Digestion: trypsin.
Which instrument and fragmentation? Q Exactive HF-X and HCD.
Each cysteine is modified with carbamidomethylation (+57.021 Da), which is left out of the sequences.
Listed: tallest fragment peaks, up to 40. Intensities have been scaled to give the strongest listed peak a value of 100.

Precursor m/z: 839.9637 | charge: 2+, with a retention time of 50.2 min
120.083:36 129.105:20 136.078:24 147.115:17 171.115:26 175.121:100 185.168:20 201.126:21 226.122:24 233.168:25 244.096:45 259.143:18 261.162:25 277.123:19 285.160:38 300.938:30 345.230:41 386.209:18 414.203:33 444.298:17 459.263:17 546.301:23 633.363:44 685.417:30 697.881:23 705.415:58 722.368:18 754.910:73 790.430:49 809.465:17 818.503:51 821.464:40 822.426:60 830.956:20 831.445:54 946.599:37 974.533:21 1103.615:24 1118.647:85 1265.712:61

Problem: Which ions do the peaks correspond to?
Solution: F immonium 120.083; b2 171.115; y1 175.121; int NE 244.096; int EF 277.123; b3 285.160; y3 345.230; a4 386.209; b4 414.203; y4 444.298; y11²⁺ 633.363; y12²⁺ 697.881; y6 705.415; y13²⁺ 754.910; y14²⁺ 790.430; y7 818.503; prec-H2O²⁺ 830.956; prec-NH3²⁺ 831.445; y8 946.599; y10 1118.647; y11 1265.712

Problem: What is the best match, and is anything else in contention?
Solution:
- VANEFGDKINFVGIR (99%)

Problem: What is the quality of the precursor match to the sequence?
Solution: A theoretical m/z of 839.9492 puts the error at +17.3 ppm.

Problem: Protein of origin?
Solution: Nicotinate phosphoribosyltransferase (pncB, A0A2X0S6G6, Brochothrix thermosphacta), residues 249 to 263; the same sequence is also encoded elsewhere (other genes: 1).